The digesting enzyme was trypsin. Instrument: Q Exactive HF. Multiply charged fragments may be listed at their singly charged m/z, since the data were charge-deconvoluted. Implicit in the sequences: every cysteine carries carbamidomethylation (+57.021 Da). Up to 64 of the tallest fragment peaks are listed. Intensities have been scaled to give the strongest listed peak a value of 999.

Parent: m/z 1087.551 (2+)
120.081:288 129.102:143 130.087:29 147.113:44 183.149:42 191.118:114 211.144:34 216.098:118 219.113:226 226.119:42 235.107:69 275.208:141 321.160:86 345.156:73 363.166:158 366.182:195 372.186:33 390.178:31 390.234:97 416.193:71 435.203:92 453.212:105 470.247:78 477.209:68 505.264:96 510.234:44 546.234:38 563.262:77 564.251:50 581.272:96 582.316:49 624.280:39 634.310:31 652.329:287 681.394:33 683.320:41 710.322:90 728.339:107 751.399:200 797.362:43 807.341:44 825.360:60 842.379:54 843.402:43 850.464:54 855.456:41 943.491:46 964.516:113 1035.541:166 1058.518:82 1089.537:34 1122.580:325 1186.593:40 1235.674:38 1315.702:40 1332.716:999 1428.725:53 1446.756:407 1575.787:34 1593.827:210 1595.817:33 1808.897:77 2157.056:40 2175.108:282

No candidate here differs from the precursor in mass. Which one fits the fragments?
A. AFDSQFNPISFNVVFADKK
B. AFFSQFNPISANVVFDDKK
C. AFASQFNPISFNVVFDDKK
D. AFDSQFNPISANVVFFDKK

B, which is AFFSQFNPISANVVFDDKK. b and y ions matched to peaks: 4 for A, 21 for B, 9 for C and 4 for D.

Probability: 0.99
Explained peaks:
147.11,y1+
275.21,y2+
390.23,y3+
505.26,y4+
652.33,y5+
751.40,y6+
850.46,y7+
964.52,y8+
1035.54,y9+
1122.58,y10+
1235.67,y11+
1332.72,y12+
1446.76,y13+
1593.83,y14+
1808.90,y16+
219.11,b2+
366.18,b3+
453.21,b4+
581.27,b5+
728.34,b6+
842.38,b7+
129.10,y1-H2O+
130.09,y1-NH3+
1315.70,y12-NH3+
435.20,b4-H2O+
563.26,b5-H2O+
564.25,b5-NH3+
710.32,b6-H2O+
825.36,b7-NH3+
191.12,a2+
183.15,PI-CO internal
211.14,PI internal
216.10,SQ internal
235.11,FS internal
345.16,FSQ-H2O internal
363.17,FSQ internal
372.19,SANV internal
390.18,QFN internal
477.21,SQFN internal
510.23,FFSQ internal
120.08,immonium F